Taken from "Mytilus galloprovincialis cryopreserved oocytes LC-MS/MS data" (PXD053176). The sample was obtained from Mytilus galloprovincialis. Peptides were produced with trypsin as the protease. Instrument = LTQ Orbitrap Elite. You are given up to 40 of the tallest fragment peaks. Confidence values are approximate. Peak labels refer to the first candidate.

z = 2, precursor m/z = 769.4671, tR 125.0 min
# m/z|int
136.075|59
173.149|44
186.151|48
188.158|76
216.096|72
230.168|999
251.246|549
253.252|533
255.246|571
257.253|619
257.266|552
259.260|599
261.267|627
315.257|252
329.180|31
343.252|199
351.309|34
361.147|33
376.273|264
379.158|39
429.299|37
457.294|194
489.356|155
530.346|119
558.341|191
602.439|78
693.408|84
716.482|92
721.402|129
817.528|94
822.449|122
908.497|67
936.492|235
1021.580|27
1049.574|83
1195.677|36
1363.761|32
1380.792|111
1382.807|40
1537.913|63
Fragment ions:
136.075	imm(Y)
230.168	intact tag
315.257	a1+
329.180	TNL internal
343.252	b1+
361.147	NTY-H2O internal
376.273	y1+
379.158	NTY internal
429.299	a2+
457.294	b2+
489.356	y2+
530.346	a3+
558.341	b3+
602.439	y3+
693.408	a4+
716.482	y4+
721.402	b4+
817.528	y5+
822.449	b5+
908.497	a6+
936.492	b6+
1021.580	a7+
1049.574	b7+
1195.677	y8+
Best candidate: [+229.1629]-INTYTNLIK[+229.1629]
Probability correct: 0.99
Formula: C65[13C]8H122N14[15N]2O19
Precursor mass error: -5.5 ppm
Explained intensity: 44%
Bonds covered: 8 of 8
Source protein: Oligomycin sensitivity conferral protein (MGAL_10B052237, A0A8B6F8A8)
Precursor neutral mass: 1536.920 Da
Order taken from the database: none